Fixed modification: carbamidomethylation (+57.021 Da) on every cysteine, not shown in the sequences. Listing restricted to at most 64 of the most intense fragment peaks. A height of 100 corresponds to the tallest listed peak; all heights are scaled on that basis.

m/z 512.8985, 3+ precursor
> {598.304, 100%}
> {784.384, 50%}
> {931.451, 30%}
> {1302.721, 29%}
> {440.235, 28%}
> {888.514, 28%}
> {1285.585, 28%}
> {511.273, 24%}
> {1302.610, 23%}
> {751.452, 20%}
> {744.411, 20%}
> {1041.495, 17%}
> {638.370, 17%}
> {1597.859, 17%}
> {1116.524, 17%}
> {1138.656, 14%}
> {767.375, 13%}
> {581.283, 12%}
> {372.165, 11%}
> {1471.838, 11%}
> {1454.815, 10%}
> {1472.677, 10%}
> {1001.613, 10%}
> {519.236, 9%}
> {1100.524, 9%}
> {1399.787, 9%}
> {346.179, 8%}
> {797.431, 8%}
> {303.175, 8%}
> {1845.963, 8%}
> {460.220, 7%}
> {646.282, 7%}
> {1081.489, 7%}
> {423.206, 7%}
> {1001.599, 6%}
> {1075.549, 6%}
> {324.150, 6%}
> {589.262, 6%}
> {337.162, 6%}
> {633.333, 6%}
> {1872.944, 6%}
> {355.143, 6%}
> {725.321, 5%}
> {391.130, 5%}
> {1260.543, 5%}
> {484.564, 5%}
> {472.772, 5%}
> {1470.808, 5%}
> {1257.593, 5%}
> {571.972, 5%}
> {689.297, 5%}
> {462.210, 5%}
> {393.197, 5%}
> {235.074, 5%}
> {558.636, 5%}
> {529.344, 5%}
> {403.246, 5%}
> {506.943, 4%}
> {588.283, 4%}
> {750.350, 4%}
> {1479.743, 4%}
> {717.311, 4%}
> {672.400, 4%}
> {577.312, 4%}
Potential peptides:
  SM(ox)WGQFWSAHQR | confident, 99%
Modified residues: oxidation on M2
Theoretical neutral mass: 1535.6728 Da
Mass error: +0.6 ppm
Source protein: Protein strawberry notch homolog 1 (Sbno1, Q689Z5)
Protein positions: 586-597
Protein's organism: Mus musculus
Measured neutral mass: 1535.674 Da
Identified fragments: 303.175 [y2+], 440.235 [y3+], 511.273 [y4+], 598.304 [y5+], 784.384 [y6+], 931.451 [y7+], 1116.524 [y9+], 1302.610 [y10+], 725.321 [y11++], 235.074 [b2+], 423.206 [y3-NH3+], 581.283 [y5-NH3+], 1041.495 [y8-H2O+], 1285.585 [y10-NH3+], 337.162 [int AHQ], 372.165 [int WGQ], 462.210 [int QFW], 519.236 [int WGQF]

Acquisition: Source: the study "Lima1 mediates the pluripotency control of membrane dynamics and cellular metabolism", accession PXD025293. Sample: Mus musculus. The sample: treatment: proximity-dependent biotinylation of Lima1 interactors; extract: anti-biotin antibody enrichment of biotinylated peptides. Digestion enzyme: trypsin. Analysis was carried out on timsTOF Pro. These are deconvoluted peaks, so an ion of higher charge, the precursor included, can appear at its 1+ m/z.